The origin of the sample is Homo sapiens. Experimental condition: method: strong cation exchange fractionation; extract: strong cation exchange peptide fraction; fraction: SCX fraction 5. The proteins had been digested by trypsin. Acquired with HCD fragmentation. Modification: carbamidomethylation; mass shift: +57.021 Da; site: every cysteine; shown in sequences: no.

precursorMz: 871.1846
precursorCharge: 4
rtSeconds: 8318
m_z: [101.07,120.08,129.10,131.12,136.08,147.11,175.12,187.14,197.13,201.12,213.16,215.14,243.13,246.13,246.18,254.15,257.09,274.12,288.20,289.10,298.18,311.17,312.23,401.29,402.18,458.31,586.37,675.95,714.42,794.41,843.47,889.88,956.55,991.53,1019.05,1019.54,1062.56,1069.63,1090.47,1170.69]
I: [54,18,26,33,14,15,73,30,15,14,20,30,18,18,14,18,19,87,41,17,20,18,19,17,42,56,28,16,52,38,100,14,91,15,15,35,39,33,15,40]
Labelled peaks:
- 175.12: y1
- 288.20: y2
- 401.29: y3
- 458.31: y4
- 586.37: y5
- 714.42: y6
- 843.47: y7
- 956.55: y8
- 1069.63: y9
- 1170.69: y10
- 274.12: b2
- 402.18: b3
- 991.53: y18-H2O++
- 1090.47: b20-H2O++
- 246.13: a2
- 187.14: internal TL-CO
- 197.13: internal TL-H2O
- 215.14: internal TL
- 243.13: internal LE
- 289.10: internal CQ
- 101.07: imm. Q
Candidate: LCQPEGIHICDGTEAENTATLTLLEQQGLIR selected as M+1
Chance of being right: 0.90
Also possible: n/a
Modified residues: only the fixed ones
Protein match: Phosphoenolpyruvate carboxykinase [GTP], mitochondrial (PCK2, Q16822)
Organism: Homo sapiens
Measured neutral mass: 3480.709 Da (M+1 peak)
Order taken from the database: L1-C2, P4-L21